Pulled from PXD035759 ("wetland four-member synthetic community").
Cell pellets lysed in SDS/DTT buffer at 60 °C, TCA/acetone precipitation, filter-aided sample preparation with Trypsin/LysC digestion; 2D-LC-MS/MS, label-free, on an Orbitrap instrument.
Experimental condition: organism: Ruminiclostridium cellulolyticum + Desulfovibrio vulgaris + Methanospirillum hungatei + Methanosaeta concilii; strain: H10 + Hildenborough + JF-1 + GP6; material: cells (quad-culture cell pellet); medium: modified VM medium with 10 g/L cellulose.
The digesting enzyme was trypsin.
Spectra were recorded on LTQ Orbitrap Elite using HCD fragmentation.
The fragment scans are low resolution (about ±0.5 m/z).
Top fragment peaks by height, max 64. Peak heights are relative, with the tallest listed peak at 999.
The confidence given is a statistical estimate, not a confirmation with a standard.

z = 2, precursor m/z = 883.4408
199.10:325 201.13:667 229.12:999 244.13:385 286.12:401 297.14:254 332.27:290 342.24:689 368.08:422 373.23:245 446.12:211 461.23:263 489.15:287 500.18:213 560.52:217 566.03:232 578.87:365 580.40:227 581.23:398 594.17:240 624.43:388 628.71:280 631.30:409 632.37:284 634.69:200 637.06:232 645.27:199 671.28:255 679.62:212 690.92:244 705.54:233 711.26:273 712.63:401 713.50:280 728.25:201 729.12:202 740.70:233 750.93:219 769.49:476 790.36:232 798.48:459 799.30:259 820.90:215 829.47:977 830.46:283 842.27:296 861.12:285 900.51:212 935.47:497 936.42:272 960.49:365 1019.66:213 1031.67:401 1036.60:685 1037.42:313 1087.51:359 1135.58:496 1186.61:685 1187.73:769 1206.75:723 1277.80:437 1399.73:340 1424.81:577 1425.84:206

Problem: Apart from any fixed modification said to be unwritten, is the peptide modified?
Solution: No.

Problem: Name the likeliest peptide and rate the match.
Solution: DIIFAAVTHSSYANEK
How sure: 99%

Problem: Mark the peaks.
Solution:
201.13,a2
229.12,b2
342.24,b3
373.23,y3-NH3
461.23,y4
489.15,b4
560.52,b5
624.43,y5
631.30,b6
711.26,y6
769.49,y14(2+)
798.48,y7
799.30,y7+i
935.47,y8
936.42,y8+i
1036.60,y9
1037.42,y9+i
1135.58,y10
1206.75,y11
1277.80,y12
1424.81,y13
1425.84,y13+i

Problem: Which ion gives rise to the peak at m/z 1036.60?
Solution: m/z 1036.60 = y9; the last 9 residues (THSSYANEK), charge 1+.

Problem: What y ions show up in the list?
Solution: y4, y5, y6, y7, y8, y9, y10, y11, y12, y13 and y14.